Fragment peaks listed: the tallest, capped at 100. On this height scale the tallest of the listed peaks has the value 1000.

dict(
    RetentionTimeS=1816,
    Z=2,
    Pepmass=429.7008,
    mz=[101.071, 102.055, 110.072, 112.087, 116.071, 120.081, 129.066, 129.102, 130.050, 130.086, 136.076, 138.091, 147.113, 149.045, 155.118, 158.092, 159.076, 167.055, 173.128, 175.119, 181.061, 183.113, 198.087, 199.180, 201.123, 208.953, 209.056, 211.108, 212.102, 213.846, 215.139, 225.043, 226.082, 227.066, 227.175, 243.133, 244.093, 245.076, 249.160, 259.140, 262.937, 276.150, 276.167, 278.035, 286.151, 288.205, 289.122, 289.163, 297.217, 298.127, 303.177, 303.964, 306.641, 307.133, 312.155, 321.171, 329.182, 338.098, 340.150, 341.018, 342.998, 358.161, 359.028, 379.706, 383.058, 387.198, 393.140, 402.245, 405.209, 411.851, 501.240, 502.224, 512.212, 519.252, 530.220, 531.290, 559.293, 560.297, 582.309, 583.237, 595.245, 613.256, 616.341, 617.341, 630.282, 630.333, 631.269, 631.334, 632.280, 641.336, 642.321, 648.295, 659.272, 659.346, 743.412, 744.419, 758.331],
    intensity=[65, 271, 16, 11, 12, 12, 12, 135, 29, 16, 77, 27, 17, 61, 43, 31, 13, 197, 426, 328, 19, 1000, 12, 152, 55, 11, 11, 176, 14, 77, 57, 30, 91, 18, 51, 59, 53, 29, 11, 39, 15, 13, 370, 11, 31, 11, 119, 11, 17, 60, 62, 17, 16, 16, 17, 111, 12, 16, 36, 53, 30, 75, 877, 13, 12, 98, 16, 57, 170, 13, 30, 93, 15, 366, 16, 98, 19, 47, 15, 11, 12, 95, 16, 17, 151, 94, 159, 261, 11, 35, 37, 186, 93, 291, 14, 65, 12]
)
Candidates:
  (pyro)-QVENETR: 99%
Molecular formula: C34H55N11O15
Error: -1.0 ppm
Explained intensity: 43%
Cleavages seen: 5 of 6
Species: Mus musculus
Residues the ladder does not order: Q1-V2
Assigned peaks:
175.119	y1
276.167	y2
405.209	y3
519.252	y4
648.295	y5
211.108	b2
340.150	b3
583.237	b5
158.092	y1-NH3
259.140	y2-NH3
387.198	y3-H2O
501.240	y4-H2O
502.224	y4-NH3
630.282	y5-H2O
631.269	y5-NH3
183.113	a2
312.155	a3
101.071	imm. Q
102.055	imm. E
112.087	imm. R-NH3

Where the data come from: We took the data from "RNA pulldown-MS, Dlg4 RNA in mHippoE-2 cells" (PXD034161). The sample was taken from Mus musculus. Sample details: strain: mHippoE-2; material: hippocampal cell line lysate; extract: RNA pulldown, streptavidin-agarose, biotin elution. Protease used: trypsin. Note that the instrument was Q Exactive HF.